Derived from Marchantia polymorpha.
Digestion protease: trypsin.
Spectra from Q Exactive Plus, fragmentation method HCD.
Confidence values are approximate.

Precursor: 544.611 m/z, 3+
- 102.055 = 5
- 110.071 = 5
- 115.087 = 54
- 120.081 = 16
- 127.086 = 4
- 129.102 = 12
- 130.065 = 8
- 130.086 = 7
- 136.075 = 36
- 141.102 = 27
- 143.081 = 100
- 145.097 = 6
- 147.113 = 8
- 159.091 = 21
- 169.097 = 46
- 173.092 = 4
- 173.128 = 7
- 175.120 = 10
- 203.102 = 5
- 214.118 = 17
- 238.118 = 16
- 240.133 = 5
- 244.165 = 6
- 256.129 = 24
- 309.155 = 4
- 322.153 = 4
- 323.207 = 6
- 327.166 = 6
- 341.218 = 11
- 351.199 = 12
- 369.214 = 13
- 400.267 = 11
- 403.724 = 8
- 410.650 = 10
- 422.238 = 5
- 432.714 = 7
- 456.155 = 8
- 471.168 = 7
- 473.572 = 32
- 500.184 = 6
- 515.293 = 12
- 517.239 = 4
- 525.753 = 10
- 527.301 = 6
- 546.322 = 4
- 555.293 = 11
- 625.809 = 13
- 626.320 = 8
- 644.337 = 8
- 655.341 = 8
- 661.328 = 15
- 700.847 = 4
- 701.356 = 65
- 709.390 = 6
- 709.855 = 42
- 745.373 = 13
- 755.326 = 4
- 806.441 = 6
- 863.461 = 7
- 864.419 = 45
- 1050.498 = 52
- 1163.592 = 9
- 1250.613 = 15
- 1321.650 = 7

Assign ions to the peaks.
y1	147.113
y2	244.165
y3	400.267
y4	515.293
y5	644.337
y6	701.356
y7	864.419
y7++	432.714
y8	1050.498
y8++	525.753
y9	1163.592
y10	1250.613
y10++	625.809
y11	1321.650
y11++	661.328
y12++	709.855
y12+++	473.572
y13++	745.373
b2	143.081
b3	214.118
y1-H2O	129.102
y1-NH3	130.086
y5-H2O	626.320
y8-NH3++	517.239
y12-H2O++	700.847
a2	115.087
AP-CO internal	141.102
AP internal	169.097
PAS-H2O internal	238.118
AAP internal	240.133
PAS internal	256.129
APAS internal	327.166
PASI internal	369.214
PASIW internal	555.293
immonium E	102.055
immonium Y	136.075
immonium W	159.091

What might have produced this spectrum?
AAAPASIWYGEDRPK, secure